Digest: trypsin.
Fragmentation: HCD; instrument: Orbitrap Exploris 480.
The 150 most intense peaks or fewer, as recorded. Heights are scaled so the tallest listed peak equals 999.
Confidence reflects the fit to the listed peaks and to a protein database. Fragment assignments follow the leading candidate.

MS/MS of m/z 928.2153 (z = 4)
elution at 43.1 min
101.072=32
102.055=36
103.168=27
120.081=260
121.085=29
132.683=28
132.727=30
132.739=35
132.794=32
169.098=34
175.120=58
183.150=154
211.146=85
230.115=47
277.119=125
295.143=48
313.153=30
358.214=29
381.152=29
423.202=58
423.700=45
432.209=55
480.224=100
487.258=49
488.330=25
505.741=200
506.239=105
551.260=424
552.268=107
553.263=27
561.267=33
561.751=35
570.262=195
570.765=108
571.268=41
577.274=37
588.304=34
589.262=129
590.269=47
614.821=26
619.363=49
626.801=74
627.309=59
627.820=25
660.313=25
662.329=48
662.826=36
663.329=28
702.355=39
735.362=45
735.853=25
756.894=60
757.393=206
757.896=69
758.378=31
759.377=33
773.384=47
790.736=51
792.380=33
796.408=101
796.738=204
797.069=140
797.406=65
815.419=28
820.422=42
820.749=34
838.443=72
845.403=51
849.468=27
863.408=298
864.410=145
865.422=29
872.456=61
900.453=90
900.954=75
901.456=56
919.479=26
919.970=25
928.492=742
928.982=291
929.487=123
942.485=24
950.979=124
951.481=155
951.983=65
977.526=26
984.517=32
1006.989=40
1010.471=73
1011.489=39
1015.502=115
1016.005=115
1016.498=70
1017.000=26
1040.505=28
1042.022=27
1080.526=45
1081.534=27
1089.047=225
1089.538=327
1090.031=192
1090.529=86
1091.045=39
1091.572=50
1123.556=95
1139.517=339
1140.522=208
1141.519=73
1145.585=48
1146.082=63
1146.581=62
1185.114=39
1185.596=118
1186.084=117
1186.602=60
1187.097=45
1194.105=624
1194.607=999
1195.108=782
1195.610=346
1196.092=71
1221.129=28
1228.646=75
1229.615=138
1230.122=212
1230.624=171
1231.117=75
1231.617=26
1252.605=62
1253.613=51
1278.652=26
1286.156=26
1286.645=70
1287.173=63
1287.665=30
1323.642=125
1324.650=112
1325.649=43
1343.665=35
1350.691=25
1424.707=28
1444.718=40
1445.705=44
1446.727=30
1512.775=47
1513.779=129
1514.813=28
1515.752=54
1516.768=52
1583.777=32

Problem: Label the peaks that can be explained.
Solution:
101.072	imm Q
102.055	imm E
120.081	imm F
121.085	imm F 13C
169.098	internal AP
175.120	y1
183.150	internal PI-CO
211.146	internal PI
277.119	internal FE
295.143	internal PSQ-H2O
313.153	internal PSQ
358.214	internal PIF
381.152	b3
423.202	b8-H2O^2
432.209	b8^2
480.224	b4
487.258	internal PIFE
488.330	y4
505.741	b9^2
506.239	b9^2 13C
551.260	b5
552.268	b5 13C
561.267	b10-H2O^2
561.751	b10-NH3^2
570.262	b10^2
570.765	b10^2 13C
571.268	b10^2 13C2
588.304	internal PIFET
589.262	internal PSQFE
590.269	internal PSQFE 13C
614.821	y10^2
619.363	y5
626.801	b11^2
662.329	b12^2
662.826	b12^2 13C
663.329	b12^2 13C2
702.355	internal PSQFEI
758.378	y13^2
796.408	y21^3
796.738	y21^3 13C
797.069	y21^3 13C2
797.406	y21^3 13C3
845.403	b8-H2O
849.468	y7
863.408	b8
864.410	b8 13C
900.453	y16^2
900.954	y16^2 13C
901.456	y16^2 13C2
950.979	y17^2
951.481	y17^2 13C
951.983	y17^2 13C2
977.526	y8
1006.989	y18-NH3^2
1010.471	b9
1015.502	y18^2
1016.005	y18^2 13C
1016.498	y18^2 13C2
1017.000	y18^2 13C3
1080.526	y19-NH3^2
1089.047	y19^2
1089.538	b20-NH3^2
1090.031	b20-NH3^2 13C
1090.529	b20-NH3^2 13C2
1091.572	y9
1139.517	b10
1140.522	b10 13C
1141.519	b10 13C2
1145.585	y20^2
1146.082	y20^2 13C
1146.581	y20^2 13C2
1185.114	y21-H2O^2
1185.596	y21-NH3^2
1194.105	y21^2
1194.607	y21^2 13C
1195.108	y21^2 13C2
1195.610	y21^2 13C3
1221.129	y22-NH3^2
1228.646	y10
1229.615	y22^2
1230.122	y22^2 13C
1230.624	y22^2 13C2
1231.117	y22^2 13C3
1252.605	b11
1253.613	b11 13C
1286.156	y23^2
1323.642	b12
1324.650	b12 13C
1325.649	b12 13C2
1343.665	y11
1350.691	y24^2
1444.718	y12
1515.752	y13
1516.768	y13 13C

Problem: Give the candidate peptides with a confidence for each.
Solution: HNEVAPSQFEIAPIFETGNLATDHNQMVMTVLR - confident

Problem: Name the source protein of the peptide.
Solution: Glutamine synthetase type III (C3Y92_15645, A0A4P6HNE3, Solidesulfovibrio carbinolicus), residues 293 to 325.